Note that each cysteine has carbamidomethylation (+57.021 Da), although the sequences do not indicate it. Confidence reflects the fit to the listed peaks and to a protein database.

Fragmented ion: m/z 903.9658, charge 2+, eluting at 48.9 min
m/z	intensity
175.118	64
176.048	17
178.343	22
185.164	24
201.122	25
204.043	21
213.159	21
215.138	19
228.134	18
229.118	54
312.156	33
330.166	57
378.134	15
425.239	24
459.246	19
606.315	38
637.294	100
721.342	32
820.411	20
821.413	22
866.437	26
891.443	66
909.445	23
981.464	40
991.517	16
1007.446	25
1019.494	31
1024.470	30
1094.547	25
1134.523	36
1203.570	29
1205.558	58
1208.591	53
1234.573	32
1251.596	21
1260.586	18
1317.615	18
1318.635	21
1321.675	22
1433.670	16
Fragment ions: -
Ranking: no confident match
Neutral mass: 1805.917 Da

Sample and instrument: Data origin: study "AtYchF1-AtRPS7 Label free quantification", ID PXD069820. The sample was prepared from Arabidopsis thaliana. The sample: material: whole seedlings; time: 11 days old. The sample was digested using trypsin. Recorded with HCD fragmentation (instrument: Orbitrap Fusion Lumos).